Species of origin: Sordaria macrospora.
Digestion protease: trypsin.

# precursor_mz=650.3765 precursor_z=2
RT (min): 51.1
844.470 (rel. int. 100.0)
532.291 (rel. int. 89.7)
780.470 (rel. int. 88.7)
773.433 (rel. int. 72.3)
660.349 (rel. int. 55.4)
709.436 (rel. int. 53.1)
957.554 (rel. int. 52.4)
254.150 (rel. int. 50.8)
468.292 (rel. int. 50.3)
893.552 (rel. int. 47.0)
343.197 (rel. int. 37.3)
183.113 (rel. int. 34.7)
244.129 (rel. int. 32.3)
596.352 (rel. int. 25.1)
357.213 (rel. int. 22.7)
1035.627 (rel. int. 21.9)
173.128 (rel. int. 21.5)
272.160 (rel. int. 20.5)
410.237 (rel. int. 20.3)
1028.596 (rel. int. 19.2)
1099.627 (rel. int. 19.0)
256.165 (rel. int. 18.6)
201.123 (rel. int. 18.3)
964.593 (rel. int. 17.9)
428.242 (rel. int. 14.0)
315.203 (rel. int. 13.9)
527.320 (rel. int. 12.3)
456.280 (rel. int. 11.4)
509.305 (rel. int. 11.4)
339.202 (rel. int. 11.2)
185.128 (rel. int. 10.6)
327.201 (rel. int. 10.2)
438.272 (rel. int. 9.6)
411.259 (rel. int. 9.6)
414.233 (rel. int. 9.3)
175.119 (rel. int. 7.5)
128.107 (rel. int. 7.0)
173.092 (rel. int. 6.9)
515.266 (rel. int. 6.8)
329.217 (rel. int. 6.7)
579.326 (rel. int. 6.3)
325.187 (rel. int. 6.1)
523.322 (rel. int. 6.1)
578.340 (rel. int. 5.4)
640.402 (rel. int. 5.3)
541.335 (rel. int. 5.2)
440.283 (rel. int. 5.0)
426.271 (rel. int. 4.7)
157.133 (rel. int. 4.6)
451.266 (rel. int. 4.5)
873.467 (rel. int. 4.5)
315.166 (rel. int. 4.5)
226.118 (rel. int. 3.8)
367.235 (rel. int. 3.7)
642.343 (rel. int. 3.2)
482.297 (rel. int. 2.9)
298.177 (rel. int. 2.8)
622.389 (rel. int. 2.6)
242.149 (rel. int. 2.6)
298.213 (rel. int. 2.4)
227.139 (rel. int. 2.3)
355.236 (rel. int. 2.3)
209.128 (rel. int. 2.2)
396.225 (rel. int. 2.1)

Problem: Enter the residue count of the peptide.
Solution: Peptide length = 12 residues.

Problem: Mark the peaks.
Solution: 175.119 (y1), 532.291 (y4), 660.349 (y5), 773.433 (y6), 844.470 (y7), 957.554 (y8), 1028.596 (y9), 1099.627 (y10), 201.123 (b2), 272.160 (b3), 343.197 (b4), 456.280 (b5), 527.320 (b6), 640.402 (b7), 468.292 (y4-CH4SO), 515.266 (y4-NH3), 596.352 (y5-CH4SO), 709.436 (y6-CH4SO), 780.470 (y7-CH4SO), 893.552 (y8-CH4SO), 964.593 (y9-CH4SO), 1035.627 (y10-CH4SO), 183.113 (b2-H2O), 254.150 (b3-H2O), 325.187 (b4-H2O), 438.272 (b5-H2O), 509.305 (b6-H2O), 622.389 (b7-H2O), 173.128 (a2), 315.203 (a4), 157.133 (AL-CO internal), 173.092 (TA internal), 185.128 (AL internal), 226.118 (QP internal), 242.149 (LQ internal), 244.129 (TAA internal), 256.165 (AAL internal), 298.213 (LAL internal), 327.201 (AALA internal), 339.202 (LQP internal), 357.213 (TAAL internal), 410.237 (ALQP internal), 426.271 (LALQ internal)

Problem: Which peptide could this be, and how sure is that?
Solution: VTAALALQPM(ox)IR - confident, 99%